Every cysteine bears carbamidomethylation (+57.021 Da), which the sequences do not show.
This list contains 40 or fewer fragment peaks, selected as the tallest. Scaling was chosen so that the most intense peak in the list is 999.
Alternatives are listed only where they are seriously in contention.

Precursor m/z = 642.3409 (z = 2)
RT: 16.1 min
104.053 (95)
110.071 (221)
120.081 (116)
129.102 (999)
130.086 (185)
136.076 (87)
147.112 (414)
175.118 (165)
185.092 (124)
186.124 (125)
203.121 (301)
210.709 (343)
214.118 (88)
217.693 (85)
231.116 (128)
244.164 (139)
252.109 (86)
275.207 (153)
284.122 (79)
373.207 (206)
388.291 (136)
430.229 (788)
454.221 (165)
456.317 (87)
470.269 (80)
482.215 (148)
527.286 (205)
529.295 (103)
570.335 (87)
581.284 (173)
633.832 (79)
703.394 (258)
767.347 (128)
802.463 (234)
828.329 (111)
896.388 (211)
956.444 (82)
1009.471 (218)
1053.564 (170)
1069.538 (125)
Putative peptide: MVNHVADELKK
Conf.: high, 99%
Mods: none; Monoisotopic mass: 1282.6704 Da; Intensity explained: 65%; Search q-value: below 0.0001; From protein: Cytosolic non-specific dipeptidase-like isoform X1 (LOC116307316, A0A6P8J1E9); Residues: 46-56; Observed mass: 1282.667 Da; Order not shown by the fragments: M1-V2, A6-D7
Identified fragments: immonium M = 104.05; immonium H = 110.07; y1-H2O+ = 129.10; y1-NH3+ = 130.09; y1+ = 147.11; internal VN-CO = 186.12; a2+ = 203.12; internal VN = 214.12; b2+ = 231.12; internal NH = 252.11; y2+ = 275.21; y3+ = 388.29; a4+ = 454.22; y8++ = 470.27; b4+ = 482.22; y9++ = 527.29; b5+ = 581.28; precursor-NH3++ = 633.83; y6+ = 703.39; b7+ = 767.35; y7+ = 802.46; b8+ = 896.39; b9+ = 1009.47; y9+ = 1053.56

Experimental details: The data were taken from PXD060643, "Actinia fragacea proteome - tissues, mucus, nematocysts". The sample was sourced from Actinia fragacea. The sample: material: nematocysts; extract: SDT buffer protein extract, trypsin digest. Enzyme used for proteolysis: trypsin. What were the spectra measured on? Q Exactive HF.